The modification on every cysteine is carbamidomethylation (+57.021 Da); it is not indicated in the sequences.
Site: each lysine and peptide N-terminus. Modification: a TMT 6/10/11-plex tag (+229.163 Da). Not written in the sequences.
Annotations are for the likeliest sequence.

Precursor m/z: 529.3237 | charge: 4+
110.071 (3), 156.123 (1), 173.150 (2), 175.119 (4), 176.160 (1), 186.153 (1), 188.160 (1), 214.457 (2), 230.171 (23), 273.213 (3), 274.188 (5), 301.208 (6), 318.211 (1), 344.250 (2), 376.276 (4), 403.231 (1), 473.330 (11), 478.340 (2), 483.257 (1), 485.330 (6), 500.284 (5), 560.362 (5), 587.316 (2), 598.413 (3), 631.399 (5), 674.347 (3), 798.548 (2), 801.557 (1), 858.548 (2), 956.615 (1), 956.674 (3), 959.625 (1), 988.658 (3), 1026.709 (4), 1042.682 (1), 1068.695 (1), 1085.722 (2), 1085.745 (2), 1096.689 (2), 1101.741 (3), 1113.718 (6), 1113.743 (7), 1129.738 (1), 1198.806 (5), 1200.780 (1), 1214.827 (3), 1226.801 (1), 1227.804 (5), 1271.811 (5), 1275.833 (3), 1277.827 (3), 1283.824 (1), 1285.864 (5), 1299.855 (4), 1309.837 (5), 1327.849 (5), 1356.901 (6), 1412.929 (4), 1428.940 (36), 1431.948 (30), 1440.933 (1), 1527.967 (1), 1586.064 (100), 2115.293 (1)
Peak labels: 230.171 tag ion; 1113.718 b6; 1198.806 a7; 500.284 y4; 274.188 y2; 1327.849 b8; 1309.837 b8-H2O; 1412.929 a9; 1299.855 a8; 175.119 y1; 674.347 y6; 1085.722 a6; 587.316 y5; 1096.689 b6-NH3; 1226.801 b7; 1527.967 b10; 483.257 y4-NH3; 1440.933 b9; 403.231 y3; 1042.682 b5
Putative peptide: RIEKGALTLSSPEVR (probable, 90%)
Mods: only the fixed ones; Formula: C87[13C]8H166N24[15N]2O27; Calculated mass: 2113.2625 Da; Precursor mass error: +1.5 ppm; Share of listed intensity explained: 22%; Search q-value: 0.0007; Species: Homo sapiens; Order taken from the database: R1-G5

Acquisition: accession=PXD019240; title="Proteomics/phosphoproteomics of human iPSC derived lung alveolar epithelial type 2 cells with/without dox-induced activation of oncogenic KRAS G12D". Origin (species): Homo sapiens. Sample conditions: strain: iPSC line with NKX2-1 GFP and SFTPC tdTomato reporters; material: iPSC-derived alveolar epithelial type 2 cells; genotype: doxycycline-inducible KRAS G12D in AAVS1; extract: whole proteome; tmt mix: doxycycline vs vehicle. The digestion used trypsin. Note that the instrument was Q Exactive HF-X. Where isotope peaks gave a fragment's charge, it was converted to its singly charged m/z.